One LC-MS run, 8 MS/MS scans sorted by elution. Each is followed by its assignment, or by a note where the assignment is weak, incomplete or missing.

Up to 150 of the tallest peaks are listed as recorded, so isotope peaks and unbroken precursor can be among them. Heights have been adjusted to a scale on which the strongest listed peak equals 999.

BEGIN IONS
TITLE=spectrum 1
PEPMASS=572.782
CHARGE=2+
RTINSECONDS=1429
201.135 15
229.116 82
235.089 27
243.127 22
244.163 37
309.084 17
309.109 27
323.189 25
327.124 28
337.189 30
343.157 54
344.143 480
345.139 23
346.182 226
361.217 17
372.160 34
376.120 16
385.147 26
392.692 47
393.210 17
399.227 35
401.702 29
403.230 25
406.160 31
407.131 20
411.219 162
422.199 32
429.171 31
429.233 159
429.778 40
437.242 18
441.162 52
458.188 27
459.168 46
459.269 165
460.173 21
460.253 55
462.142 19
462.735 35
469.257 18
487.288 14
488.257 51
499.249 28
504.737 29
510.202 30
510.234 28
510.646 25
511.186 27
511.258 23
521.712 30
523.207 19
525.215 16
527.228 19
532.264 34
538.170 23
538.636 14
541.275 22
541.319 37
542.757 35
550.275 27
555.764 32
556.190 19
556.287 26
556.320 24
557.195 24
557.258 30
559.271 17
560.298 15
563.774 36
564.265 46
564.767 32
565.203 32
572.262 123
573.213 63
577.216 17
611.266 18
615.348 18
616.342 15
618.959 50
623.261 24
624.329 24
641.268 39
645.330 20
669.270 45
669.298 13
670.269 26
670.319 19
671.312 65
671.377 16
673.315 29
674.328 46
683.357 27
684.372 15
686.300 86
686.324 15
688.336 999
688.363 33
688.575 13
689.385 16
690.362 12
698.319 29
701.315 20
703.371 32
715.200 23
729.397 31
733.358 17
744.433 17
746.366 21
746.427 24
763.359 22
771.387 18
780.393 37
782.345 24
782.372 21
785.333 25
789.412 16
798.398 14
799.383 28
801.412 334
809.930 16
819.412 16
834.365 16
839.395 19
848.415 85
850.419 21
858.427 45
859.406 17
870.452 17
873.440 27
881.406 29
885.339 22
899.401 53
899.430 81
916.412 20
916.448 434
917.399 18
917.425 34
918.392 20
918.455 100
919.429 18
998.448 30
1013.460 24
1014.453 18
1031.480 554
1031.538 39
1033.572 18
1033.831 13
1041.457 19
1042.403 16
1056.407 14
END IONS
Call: IDDIDNLGNR
Estimated probability: 0.99
Molecular formula: C46H77N15O19; Bond coverage: 6 of 9; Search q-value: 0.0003; Order taken from the database: D5-N6, G8-R10
Ions assigned: b2+ 229.116, b3+ 344.143, y3+ 346.182, int. DIDN 458.188, int. DDID 459.168, y4+ 459.269, int. DDID 13C 460.173, y5-NH3+ 556.287, precursor-H2O++ 563.774, precursor-NH3++ 564.265, precursor-NH3++ 13C 564.767, b6-NH3+ 669.270, b6-NH3+ 13C 670.269, y6-H2O+ 670.319, y6-NH3+ 671.312, b6+ 686.300, y6+ 688.336, a7+ 771.387, b7-NH3+ 782.345, b7+ 799.383, y7+ 801.412, y8-NH3+ 899.430, y8+ 916.448, y9-H2O+ 1013.460, y9+ 1031.480

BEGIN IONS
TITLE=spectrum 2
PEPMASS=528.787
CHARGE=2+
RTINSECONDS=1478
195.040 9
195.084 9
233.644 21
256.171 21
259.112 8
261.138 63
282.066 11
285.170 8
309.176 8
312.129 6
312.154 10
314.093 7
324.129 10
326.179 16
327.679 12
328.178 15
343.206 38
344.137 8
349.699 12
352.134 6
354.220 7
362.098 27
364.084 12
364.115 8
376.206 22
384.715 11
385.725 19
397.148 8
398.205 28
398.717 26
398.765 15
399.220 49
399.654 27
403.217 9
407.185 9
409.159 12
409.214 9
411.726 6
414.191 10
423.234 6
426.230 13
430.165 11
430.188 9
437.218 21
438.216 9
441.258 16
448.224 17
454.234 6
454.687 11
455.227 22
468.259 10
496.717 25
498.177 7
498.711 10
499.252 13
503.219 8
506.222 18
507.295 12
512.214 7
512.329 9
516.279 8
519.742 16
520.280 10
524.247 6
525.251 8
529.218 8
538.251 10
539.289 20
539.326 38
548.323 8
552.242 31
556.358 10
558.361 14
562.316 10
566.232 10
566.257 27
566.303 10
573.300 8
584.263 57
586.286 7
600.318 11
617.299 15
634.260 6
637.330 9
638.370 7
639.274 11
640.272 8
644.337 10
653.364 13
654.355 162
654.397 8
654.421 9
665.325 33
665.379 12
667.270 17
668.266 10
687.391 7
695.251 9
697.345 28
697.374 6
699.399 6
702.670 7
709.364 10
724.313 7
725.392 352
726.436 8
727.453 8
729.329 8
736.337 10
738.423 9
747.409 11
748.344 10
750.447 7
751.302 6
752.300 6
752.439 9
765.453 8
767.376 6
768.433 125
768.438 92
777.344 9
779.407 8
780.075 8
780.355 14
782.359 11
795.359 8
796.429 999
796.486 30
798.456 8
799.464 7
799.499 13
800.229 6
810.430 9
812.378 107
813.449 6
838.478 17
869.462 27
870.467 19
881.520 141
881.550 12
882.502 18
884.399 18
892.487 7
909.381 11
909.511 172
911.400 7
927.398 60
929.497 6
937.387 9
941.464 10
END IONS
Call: SVRPVDAALE
Estimated probability: 0.98
Molecular formula: C45H77N13O16; Bond coverage: 6 of 9; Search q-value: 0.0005; Order taken from the database: S1-R3, P4-V5
Ions assigned: int. PVD 312.154, b3-NH3+ 326.179, b6++ 327.679, b3+ 343.206, b8++ 398.717, y4+ 403.217, b4-NH3+ 423.234, b5+ 539.326, b6-NH3+ 637.330, b6+ 654.355, b7+ 725.392, a8+ 768.433, b8-NH3+ 779.407, b8+ 796.429, a9+ 881.520, b9-NH3+ 892.487, b9+ 909.511

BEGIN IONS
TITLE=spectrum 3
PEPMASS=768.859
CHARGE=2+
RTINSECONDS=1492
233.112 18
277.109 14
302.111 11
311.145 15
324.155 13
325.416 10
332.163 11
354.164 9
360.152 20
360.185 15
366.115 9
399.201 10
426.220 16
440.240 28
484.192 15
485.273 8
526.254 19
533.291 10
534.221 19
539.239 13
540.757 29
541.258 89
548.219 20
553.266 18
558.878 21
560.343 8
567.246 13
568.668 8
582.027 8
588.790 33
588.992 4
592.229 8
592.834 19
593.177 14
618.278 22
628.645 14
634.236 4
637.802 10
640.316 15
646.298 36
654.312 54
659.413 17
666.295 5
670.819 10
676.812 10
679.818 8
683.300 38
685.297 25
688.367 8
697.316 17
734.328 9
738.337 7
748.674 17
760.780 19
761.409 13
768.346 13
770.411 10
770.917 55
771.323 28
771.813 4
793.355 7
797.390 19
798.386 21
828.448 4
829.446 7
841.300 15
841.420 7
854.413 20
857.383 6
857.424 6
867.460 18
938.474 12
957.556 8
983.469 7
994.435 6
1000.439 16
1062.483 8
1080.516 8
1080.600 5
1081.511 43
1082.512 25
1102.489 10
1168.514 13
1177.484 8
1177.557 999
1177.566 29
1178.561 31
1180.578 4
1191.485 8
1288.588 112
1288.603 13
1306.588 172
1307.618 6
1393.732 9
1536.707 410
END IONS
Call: MVEPPQ(deam)GLEDAGHR
Estimated probability: 0.95
Molecular formula: C64H101N19O23S; Bond coverage: 8 of 13; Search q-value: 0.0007; Order taken from the database: M1-V2, L8-D10, G12-R14
Ions assigned: int. EPP 324.155, a3+ 332.163, b3+ 360.152, y7++ 399.201, y4+ 440.240, int. PQ(deam)GLE 526.254, y10++ 540.757, y6-H2O+ 666.295, b6+ 683.300, y7+ 797.390, y8+ 854.413, y9+ 983.469, y10-H2O+ 1062.483, y10+ 1080.516, b11+ 1168.514, y11+ 1177.557, y11+ 13C 1178.561, y12-H2O+ 1288.588, y12+ 1306.588, precursor+ 1536.707

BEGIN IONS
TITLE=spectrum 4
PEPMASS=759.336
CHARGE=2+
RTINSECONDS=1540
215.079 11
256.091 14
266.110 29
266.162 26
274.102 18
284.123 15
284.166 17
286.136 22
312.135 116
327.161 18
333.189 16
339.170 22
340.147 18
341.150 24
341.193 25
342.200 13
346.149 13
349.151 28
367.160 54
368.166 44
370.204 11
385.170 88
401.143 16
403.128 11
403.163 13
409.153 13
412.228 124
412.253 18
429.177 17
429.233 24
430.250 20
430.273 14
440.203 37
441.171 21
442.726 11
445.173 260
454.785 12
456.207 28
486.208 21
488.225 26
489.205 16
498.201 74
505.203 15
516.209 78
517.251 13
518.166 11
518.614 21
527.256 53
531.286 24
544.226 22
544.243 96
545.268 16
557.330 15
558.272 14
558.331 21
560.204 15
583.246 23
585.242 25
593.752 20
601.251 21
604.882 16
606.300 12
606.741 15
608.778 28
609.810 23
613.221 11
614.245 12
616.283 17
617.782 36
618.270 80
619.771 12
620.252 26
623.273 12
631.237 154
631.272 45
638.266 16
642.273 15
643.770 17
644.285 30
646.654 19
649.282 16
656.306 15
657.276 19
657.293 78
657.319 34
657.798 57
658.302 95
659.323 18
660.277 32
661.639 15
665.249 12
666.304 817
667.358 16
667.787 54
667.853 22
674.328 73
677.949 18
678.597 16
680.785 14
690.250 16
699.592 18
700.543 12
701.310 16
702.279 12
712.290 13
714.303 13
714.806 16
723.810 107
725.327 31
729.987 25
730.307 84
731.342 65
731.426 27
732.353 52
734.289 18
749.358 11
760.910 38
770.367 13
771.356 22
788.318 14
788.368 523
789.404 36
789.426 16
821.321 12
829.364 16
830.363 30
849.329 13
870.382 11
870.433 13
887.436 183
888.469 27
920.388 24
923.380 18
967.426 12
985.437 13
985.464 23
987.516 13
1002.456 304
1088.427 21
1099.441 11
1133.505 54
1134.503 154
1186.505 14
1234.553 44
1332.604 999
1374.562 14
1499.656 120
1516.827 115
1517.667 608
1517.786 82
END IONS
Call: ADPTMDVGGFDAGHK
Estimated probability: 0.99
Molecular formula: C64H96N18O23S; Bond coverage: 13 of 14; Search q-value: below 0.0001; Order taken from the database: H14-K15
Ions assigned: b3-H2O+ 266.110, y2-H2O+ 266.162, b3+ 284.123, y2+ 284.166, y3+ 341.193, y3+ 13C 342.200, b4-H2O+ 367.160, b4+ 385.170, int. MDVG 403.163, y4+ 412.228, int. DPTM 445.173, b5-H2O+ 498.201, b5+ 516.209, y5+ 527.256, int. PTMDV 544.243, y12-H2O++ 608.778, b6-H2O+ 613.221, y12++ 617.782, b6+ 631.237, y6-H2O+ 656.306, y6-NH3+ 657.293, y13++ 666.304, y6+ 674.328, b7-H2O+ 712.290, y14-H2O++ 714.806, y14++ 723.810, b7+ 730.307, y7+ 731.342, y8-H2O+ 770.367, y8-NH3+ 771.356, y8+ 788.368, y9+ 887.436, y10-NH3+ 985.437, y10+ 1002.456, b11-H2O+ 1088.427, y11+ 1133.505, y12+ 1234.553, precursor+ 1517.667

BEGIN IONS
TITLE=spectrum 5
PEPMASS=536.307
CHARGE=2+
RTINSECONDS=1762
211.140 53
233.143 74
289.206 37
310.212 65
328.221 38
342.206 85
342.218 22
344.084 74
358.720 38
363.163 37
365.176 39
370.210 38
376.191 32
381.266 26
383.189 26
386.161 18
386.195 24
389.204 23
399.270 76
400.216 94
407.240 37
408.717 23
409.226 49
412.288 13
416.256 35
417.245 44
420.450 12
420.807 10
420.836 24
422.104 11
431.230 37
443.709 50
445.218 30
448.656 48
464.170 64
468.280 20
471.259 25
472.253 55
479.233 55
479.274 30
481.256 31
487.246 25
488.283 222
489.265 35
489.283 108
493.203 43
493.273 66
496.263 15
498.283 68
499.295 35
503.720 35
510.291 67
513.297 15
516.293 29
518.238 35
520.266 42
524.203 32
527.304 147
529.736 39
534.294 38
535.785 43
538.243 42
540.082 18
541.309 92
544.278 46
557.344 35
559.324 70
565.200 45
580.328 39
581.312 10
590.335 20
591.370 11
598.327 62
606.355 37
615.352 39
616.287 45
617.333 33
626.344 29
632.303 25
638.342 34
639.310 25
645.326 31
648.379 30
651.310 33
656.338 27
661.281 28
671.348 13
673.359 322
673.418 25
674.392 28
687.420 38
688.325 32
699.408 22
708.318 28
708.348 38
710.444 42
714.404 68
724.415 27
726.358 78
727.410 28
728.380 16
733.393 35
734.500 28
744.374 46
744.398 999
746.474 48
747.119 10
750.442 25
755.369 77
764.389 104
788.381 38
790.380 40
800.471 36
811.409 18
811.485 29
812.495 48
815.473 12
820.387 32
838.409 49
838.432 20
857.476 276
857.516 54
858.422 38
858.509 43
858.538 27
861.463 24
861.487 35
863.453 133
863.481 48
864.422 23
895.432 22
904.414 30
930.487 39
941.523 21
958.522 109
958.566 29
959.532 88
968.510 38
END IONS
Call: LTIANAALRE
Estimated probability: 0.99
Molecular formula: C46H82N14O15; Bond coverage: 7 of 9; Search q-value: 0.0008; Order taken from the database: L8-E10
Ions assigned: b3-H2O+ 310.212, b3+ 328.221, int. IANA 370.210, y3-NH3+ 400.216, y3+ 417.245, y4-NH3+ 471.259, y4+ 488.283, y4+ 13C 489.283, b5+ 513.297, precursor-H2O++ 527.304, y5-H2O+ 541.309, y5+ 559.324, b7-NH3+ 638.342, y6-NH3+ 656.338, y6+ 673.359, y7+ 744.398, b8-H2O+ 750.442, y8+ 857.476, y9+ 958.522, y9+ 13C 959.532

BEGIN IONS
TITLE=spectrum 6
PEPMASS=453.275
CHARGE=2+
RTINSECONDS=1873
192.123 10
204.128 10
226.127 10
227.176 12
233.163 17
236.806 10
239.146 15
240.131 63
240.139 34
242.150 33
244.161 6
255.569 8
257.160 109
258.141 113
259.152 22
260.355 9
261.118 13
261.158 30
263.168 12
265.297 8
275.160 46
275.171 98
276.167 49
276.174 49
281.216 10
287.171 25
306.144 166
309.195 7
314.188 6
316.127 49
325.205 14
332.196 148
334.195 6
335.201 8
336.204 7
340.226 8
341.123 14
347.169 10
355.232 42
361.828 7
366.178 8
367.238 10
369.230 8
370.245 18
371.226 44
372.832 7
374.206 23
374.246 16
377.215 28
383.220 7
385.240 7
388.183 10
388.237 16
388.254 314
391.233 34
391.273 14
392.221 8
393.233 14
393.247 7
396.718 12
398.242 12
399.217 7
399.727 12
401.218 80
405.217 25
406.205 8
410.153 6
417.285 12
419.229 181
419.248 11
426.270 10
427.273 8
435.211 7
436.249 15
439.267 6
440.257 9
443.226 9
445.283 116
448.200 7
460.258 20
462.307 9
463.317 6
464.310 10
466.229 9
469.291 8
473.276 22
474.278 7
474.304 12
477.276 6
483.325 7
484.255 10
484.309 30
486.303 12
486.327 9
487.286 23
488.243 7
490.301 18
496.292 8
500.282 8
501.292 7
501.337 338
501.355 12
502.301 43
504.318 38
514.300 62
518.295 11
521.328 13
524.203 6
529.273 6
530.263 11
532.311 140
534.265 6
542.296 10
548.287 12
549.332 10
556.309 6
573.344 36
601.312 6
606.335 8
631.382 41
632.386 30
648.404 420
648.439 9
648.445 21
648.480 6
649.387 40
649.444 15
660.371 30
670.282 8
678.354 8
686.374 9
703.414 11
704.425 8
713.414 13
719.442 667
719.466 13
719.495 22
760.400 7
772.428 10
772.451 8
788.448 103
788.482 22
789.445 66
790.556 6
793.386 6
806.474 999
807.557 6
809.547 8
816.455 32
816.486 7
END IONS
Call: VSAFILQK
Estimated probability: 0.99
Molecular formula: C43H72N10O11; Bond coverage: 6 of 7; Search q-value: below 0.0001; Order taken from the database: Q7-K8
Ions assigned: int. IL 227.176, int. FI-CO 233.163, b3-H2O+ 240.131, int. LQ 242.150, y2-H2O+ 257.160, b3+ 258.141, int. FI 261.158, y2+ 275.171, int. SAF 306.144, int. AFI 332.196, int. ILQ 355.232, y3-H2O+ 370.245, y3-NH3+ 371.226, a4+ 377.215, y3+ 388.254, b4+ 405.217, int. SAFI 419.229, int. AFIL 445.283, y4-H2O+ 483.325, y4-NH3+ 484.309, a5+ 490.301, b5-H2O+ 500.282, y4+ 501.337, int. FILQ 502.301, b5+ 518.295, b6+ 631.382, b6+ 13C 632.386, y5+ 648.404, y6+ 719.442, y7+ 806.474

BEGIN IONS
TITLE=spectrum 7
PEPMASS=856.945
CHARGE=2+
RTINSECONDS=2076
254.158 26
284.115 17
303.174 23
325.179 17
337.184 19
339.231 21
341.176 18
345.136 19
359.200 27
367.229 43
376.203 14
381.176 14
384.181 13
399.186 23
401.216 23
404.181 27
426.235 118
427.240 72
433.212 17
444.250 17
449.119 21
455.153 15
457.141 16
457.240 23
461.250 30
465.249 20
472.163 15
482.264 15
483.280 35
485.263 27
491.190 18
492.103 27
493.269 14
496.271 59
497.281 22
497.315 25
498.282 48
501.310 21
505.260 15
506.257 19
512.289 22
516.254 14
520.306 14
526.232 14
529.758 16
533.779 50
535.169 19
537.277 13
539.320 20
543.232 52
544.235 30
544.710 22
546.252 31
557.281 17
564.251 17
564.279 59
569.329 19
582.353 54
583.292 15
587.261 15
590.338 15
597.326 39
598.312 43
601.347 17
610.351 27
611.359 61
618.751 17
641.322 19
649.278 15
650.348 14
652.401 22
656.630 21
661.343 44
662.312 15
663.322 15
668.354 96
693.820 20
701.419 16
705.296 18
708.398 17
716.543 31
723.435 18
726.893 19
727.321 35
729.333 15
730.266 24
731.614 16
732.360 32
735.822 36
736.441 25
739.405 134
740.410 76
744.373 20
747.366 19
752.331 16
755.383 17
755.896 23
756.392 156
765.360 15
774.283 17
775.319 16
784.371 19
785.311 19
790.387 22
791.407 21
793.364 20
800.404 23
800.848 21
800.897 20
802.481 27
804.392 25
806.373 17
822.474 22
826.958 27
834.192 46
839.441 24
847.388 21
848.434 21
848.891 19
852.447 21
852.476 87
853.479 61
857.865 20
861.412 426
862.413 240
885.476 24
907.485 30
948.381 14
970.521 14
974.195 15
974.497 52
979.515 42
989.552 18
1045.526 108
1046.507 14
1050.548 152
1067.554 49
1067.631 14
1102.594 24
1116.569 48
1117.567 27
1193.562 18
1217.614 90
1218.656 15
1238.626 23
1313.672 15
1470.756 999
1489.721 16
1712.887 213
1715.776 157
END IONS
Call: LEPGVTAALPAEYPER
Estimated probability: 0.99
Molecular formula: C77H121N19O25; Bond coverage: 9 of 15; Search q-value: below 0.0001; Order taken from the database: P3-V5, P10-E12, P14-R16
Ions assigned: y3-NH3+ 384.181, y3+ 401.216, int. PGVTA 426.235, int. PGVTA 13C 427.240, b5+ 496.271, y4+ 564.279, a6+ 569.329, b6+ 597.326, b7-H2O+ 650.348, b7+ 668.354, b8+ 739.405, b8+ 13C 740.410, y15-H2O++ 791.407, y15++ 800.404, precursor-NH3++ 848.434, b9+ 852.476, b9+ 13C 853.479, y7+ 861.412, y7+ 13C 862.413, y8+ 974.497, y9+ 1045.526, y10+ 1116.569, y10+ 13C 1117.567, y11+ 1217.614, y14+ 1470.756, precursor+ 1712.887

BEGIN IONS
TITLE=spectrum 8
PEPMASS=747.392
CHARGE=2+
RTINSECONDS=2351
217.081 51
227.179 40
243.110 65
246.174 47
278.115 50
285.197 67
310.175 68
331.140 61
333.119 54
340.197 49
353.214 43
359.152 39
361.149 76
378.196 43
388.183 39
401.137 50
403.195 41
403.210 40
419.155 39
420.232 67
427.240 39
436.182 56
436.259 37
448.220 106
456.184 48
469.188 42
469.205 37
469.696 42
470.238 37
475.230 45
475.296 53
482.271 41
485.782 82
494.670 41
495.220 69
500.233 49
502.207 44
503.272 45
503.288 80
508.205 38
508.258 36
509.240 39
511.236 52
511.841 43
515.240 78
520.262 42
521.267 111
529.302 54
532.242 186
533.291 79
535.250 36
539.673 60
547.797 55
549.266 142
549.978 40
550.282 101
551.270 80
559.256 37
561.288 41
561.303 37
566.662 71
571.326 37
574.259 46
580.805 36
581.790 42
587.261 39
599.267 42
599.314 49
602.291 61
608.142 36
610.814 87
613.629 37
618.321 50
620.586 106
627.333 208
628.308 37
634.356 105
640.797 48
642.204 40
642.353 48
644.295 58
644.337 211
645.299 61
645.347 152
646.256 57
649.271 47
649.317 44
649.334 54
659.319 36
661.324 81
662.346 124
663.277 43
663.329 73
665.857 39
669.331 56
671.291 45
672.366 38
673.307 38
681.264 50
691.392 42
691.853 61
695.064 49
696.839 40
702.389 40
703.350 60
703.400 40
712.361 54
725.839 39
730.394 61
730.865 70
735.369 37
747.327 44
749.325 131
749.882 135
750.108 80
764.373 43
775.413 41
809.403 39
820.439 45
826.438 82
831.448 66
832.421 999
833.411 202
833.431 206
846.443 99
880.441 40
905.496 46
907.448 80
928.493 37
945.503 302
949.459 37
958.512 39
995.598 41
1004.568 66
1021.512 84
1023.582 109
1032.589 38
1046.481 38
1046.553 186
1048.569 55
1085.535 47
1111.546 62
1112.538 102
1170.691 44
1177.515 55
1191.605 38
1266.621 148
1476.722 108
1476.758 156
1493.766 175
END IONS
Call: GLNYTLPMASAQ(deam)VK
Estimated probability: 0.55
Ions assigned: b4+ 448.220, a5+ 521.267, b5-NH3+ 532.242, y5+ 533.291, b5+ 549.266, a6+ 634.356, b6-H2O+ 644.337, b6+ 662.346, y7+ 735.369, y8+ 832.421, y8+ 13C 833.431, y9+ 945.503, y10+ 1046.553, y11-H2O+ 1191.605, precursor+ 1493.766

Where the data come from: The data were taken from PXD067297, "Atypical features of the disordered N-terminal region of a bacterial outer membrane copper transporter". Sample origin: Caulobacter vibrioides NA1000. The sample: strain: NA1000; medium: PYE. The protease used was trypsin. Spectrometer: timsTOF Pro.